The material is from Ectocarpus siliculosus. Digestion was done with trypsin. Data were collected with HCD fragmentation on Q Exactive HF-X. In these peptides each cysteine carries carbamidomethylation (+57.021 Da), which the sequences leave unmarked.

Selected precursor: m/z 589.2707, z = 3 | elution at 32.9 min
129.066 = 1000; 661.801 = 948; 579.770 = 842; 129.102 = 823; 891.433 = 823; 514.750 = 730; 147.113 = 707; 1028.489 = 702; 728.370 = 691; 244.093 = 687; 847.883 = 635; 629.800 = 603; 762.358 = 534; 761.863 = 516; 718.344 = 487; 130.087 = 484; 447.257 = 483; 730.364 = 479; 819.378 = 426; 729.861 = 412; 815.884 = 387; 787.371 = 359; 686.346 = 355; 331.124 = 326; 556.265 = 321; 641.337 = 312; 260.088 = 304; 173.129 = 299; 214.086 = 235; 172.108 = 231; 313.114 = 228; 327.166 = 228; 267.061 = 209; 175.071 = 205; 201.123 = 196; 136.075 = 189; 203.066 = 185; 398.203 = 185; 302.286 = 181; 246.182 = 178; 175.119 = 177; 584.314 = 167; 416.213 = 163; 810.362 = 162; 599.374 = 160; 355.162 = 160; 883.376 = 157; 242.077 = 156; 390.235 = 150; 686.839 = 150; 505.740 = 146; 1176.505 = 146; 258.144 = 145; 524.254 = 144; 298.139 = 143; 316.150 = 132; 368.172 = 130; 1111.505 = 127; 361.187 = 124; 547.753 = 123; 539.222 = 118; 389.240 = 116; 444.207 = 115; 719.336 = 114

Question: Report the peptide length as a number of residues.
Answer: Its length is 17 residues.

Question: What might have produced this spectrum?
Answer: AGDSLFM(+15.99)HYSGHGGSVK
Probability correct: 0.99

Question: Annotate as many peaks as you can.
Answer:
| m/z | ion |
|---|---|
| 147.113 | y1 +K |
| 246.182 | y2 +V |
| 390.235 | y4 +GS |
| 447.257 | y5 +G |
| 584.314 | y6 +H |
| 641.337 | y7 +G |
| 728.370 | y8 +S |
| 891.433 | y9 +Y |
| 1028.489 | y10 +H |
| 514.750 | y10 2+ |
| 661.801 | y12 2+ +FM(+15.99) |
| 718.344 | y13 2+ +L |
| 761.863 | y14 2+ +S |
| 819.378 | y15 2+ +D |
| 847.883 | y16 2+ +G |
| 129.066 | b2 +AG |
| 244.093 | b3 +D |
| 331.124 | b4 +S |
| 444.207 | b5 +L |
| 129.102 | y1-H2O |
| 130.087 | y1-NH3 |
| 505.740 | y10-H2O 2+ |
| 629.800 | y12-CH4SO 2+ |
| 686.346 | y13-CH4SO 2+ |
| 729.861 | y14-CH4SO 2+ |
| 787.371 | y15-CH4SO 2+ |
| 815.884 | y16-CH4SO 2+ |
| 313.114 | b4-H2O |
| 416.213 | a5 |
| 173.129 | internal SL-CO |
| 175.071 | internal DS-CO |
| 201.123 | internal SL |
| 203.066 | internal DS |
| 242.077 | internal GDS-H2O |
| 260.088 | internal GDS |
| 298.139 | internal DSL-H2O |
| 316.150 | internal DSL |
| 136.075 | imm(Y) |
| 730.364 | y14-CH4SO 2+ isotope |
| 762.358 | y14 2+ isotope |

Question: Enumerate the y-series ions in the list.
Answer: y1, y2, y4, y5, y6, y7, y8, y9, y10, y12, y13, y14, y15 and y16.